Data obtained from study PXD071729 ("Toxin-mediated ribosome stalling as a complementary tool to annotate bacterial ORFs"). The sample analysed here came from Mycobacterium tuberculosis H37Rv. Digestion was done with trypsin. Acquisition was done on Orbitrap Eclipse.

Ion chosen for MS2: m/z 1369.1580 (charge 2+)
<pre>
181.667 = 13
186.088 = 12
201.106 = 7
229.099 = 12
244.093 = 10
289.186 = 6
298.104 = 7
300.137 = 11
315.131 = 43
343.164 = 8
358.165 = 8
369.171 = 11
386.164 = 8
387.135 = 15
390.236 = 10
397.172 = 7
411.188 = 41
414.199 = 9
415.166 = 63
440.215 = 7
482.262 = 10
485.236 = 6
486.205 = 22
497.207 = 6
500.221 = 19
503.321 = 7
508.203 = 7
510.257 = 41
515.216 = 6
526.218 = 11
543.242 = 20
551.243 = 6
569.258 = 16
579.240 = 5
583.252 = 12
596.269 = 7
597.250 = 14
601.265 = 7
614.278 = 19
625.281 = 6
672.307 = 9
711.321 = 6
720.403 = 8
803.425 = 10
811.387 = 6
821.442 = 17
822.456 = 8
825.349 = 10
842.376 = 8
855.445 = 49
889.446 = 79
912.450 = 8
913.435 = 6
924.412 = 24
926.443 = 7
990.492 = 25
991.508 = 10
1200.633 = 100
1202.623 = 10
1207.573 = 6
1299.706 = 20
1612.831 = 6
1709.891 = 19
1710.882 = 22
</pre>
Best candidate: ANEVEAPMADPPTDVPITPC[Carbamidomethyl]ELTAAK
Conf.: 0.98
Molecular formula: C117H189N29O42S2; Intensity explained: 73%; Backbone bonds with an ion: 15 of 25; Source protein: ESX-1 secretion-associated protein EspB (espB, P9WJD9); Protein positions: 18-43; Stretches of unproven order: A1-N2, P7-M8, A9-D10, P12-D14, P16-I17, P19-E21, A24-K26
Peak assignments:
186.088	b2
201.106	int. PM-CO
229.099	int. PM
244.093	int. NE
289.186	y3
298.104	b3-NH3
300.137	int. APM
315.131	b3
343.164	int. NEV
387.135	int. PC[Carbamidomethyl]E
390.236	y4
397.172	b4-NH3
411.188	int. DPPT
414.199	b4
415.166	int. PMAD
500.221	int. PC[Carbamidomethyl]EL
503.321	y5
510.257	int. PPTDV
526.218	b5-NH3
543.242	b5
596.269	b6-H2O
597.250	b6-NH3
601.265	int. PC[Carbamidomethyl]ELT
614.278	b6
672.307	int. PC[Carbamidomethyl]ELTA
825.349	b8-NH3
842.376	b8
855.445	y16^2+
889.446	y8
990.492	y9
1200.633	y11
1299.706	y12
1612.831	y15
1709.891	y16
1710.882	y16 isotope